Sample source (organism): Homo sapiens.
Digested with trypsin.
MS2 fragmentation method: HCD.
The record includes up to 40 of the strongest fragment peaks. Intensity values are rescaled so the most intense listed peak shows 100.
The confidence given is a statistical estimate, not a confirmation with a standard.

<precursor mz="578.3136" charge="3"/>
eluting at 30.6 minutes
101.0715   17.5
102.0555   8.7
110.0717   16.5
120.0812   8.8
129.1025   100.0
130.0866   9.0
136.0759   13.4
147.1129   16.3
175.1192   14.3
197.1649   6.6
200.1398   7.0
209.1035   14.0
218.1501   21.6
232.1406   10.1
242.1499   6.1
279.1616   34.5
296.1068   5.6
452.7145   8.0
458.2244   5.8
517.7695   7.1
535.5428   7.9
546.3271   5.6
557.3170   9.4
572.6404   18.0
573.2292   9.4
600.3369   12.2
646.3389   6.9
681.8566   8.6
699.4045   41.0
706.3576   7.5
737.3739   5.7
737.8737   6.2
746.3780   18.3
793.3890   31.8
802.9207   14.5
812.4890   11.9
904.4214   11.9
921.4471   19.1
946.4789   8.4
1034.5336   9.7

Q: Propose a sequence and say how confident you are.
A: {"KIEATGVIQSC(+57.02)AKEAK": "near certain, 99%"}

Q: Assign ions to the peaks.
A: 101.07 = imm. Q; 102.06 = imm. E; 129.10 = y1-H2O; 130.09 = y1-NH3; 147.11 = y1; 200.14 = y2-H2O; 218.15 = y2; 242.15 = IQ internal; 452.71 = y8-NH3++; 517.77 = y9++; 546.33 = y5; 572.64 = p-NH3+++; 600.34 = b6; 646.34 = y12++; 681.86 = y13++; 699.40 = b7; 706.36 = y6; 737.37 = y14-H2O++; 737.87 = y14-H2O++ isotope; 746.38 = y14++; 793.39 = y7; 802.92 = y15++; 812.49 = b8; 904.42 = y8-NH3; 921.45 = y8; 1034.53 = y9

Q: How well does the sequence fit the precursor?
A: By calculation the m/z is 578.3136, which means an error of 0.0 ppm.